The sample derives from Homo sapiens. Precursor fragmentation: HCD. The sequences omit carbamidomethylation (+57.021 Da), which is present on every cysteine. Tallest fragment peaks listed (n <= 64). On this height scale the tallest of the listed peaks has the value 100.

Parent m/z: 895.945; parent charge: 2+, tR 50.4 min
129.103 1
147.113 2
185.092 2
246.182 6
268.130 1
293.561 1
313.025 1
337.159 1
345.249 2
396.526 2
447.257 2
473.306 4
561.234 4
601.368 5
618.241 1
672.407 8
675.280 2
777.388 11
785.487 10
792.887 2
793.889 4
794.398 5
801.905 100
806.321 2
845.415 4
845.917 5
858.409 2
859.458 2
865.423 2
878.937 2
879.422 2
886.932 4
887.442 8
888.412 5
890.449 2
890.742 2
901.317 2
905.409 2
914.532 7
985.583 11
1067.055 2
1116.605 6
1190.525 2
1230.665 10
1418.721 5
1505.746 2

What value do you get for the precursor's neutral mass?
1789.875 Da, the result of (m/z minus 1.00728) times 2.

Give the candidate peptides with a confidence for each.
- TSPSGMNMAELAQQVVK - 0.99

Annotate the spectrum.
y1-H2O 129.103 | y1 147.113 | int. SP 185.092 | y2 246.182 | b3-H2O 268.130 | y3 345.249 | y4 473.306 | b6 561.234 | y5 601.368 | int. PSGMNM 618.241 | y6 672.407 | b7 675.280 | y7 785.487 | y15-H2O^2+ 792.887 | y15^2+ 801.905 | b8 806.321 | y16^2+ 845.415 | y16^2+ iso1 845.917 | prec-H2O^2+ 886.932 | prec-NH3^2+ 887.442 | y8 914.532 | y9 985.583 | y10 1116.605 | b12 1190.525 | y11 1230.665 | y13 1418.721 | y14 1505.746

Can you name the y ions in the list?
y1, y2, y3, y4, y5, y6, y7, y8, y9, y10, y11, y13, y14, y15 and y16.

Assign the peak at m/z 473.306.
The peak at m/z 473.306 is the ion y4, which here means the last 4 residues (QVVK), charge 1+.